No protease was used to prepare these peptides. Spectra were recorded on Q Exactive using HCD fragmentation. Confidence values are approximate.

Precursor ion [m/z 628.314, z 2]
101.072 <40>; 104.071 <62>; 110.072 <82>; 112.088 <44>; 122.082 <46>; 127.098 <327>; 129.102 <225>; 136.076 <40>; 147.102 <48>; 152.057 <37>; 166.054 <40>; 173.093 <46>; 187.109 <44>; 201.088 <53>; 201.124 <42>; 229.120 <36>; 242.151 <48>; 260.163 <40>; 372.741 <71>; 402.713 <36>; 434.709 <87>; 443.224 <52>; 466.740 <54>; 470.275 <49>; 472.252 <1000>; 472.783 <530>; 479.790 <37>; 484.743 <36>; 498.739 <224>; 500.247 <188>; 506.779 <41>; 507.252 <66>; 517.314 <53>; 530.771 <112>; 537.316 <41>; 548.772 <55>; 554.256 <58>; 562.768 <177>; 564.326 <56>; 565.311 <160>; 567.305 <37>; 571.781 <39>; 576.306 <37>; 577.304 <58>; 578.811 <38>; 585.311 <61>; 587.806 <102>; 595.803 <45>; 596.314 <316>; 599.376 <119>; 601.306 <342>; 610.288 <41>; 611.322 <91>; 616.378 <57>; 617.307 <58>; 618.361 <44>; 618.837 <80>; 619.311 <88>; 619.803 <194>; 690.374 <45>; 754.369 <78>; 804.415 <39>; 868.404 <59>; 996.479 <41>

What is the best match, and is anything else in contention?
REIAM[+15.9949]HNQQL, very strong

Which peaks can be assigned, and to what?
imm. Q = 101.072, imm. H = 110.072, imm. R-NH3 = 112.088, y(2)-H2O = 242.151, y(2) = 260.163, b(7) 2+ = 434.709, b(4) = 470.275, b(8) 2+ = 498.739, b(9)-NH3 2+ = 554.256, b(9) 2+ = 562.768, prec-CH4SO 2+ = 596.314, b(5) = 617.307, prec-H2O 2+ = 619.311, prec-NH3 2+ = 619.803, b(6)-CH4SO = 690.374, b(6) = 754.369, b(7)-CH4SO = 804.415, b(7) = 868.404, b(8) = 996.479

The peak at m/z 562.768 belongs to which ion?
The signal at m/z 562.768 is annotated b(9) 2+: the first 9 residues (REIAMHNQQ), charge 2+.

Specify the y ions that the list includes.
y2.